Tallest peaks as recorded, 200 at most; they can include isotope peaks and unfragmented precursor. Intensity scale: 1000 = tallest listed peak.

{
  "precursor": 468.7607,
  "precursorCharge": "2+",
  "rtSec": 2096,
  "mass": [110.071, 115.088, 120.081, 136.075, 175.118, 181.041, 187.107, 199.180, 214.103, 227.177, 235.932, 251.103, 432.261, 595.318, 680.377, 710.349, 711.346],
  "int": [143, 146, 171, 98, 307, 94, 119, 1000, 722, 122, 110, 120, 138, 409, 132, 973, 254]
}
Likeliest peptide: LIDYSGLR (99%)
Mods: none
Calculated monoisotopic mass: 935.5076 Da
Error: -0.8 ppm
Intensity explained: 68%
Precursor neutral mass: 935.507 Da
Fragment assignments: 136.075 (imm. Y), 175.118 (y1), 199.180 (a2), 227.177 (b2), 251.103 (internal YS), 432.261 (y4), 595.318 (y5), 710.349 (y6), 711.346 (y6 13C)

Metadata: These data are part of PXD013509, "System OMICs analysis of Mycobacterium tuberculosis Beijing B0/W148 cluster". Derived from Mycobacterium tuberculosis. The sample: material: cells; medium: Middlebrook 7H9 with OADC; extract: whole-cell lysate, in-gel trypsin digest. Peptides were produced with trypsin as the protease. Note that the instrument was Q Exactive.